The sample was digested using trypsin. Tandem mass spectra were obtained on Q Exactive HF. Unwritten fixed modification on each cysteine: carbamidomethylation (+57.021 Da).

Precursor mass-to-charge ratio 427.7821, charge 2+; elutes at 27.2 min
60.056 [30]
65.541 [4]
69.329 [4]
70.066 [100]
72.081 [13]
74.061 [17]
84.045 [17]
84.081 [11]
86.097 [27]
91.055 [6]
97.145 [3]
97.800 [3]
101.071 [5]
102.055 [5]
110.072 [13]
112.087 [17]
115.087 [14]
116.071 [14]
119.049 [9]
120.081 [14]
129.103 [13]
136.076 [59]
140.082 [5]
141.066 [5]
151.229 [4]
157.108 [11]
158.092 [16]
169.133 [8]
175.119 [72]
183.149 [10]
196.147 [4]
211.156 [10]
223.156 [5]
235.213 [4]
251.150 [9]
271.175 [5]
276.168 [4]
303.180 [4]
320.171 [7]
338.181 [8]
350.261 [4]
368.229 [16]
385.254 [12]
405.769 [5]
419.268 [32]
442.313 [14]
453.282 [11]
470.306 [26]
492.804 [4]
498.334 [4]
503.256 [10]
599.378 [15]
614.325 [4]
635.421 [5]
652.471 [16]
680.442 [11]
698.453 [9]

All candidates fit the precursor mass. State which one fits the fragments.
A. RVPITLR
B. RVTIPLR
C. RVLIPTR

RVTIPLR, option B.

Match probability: 98%
Peak annotations:
70.066 immonium P
72.081 immonium V
74.061 immonium T
86.097 immonium L/I
112.087 immonium R-NH3
157.108 y1-H2O+
158.092 y1-NH3+
175.119 y1+
271.175 y2-NH3+
368.229 y3-NH3+
385.254 y3+
419.268 precursor-NH3++
442.313 a4+
453.282 b4-NH3+
470.306 b4+
498.334 y4+
599.378 y5+
680.442 b6+
698.453 y6+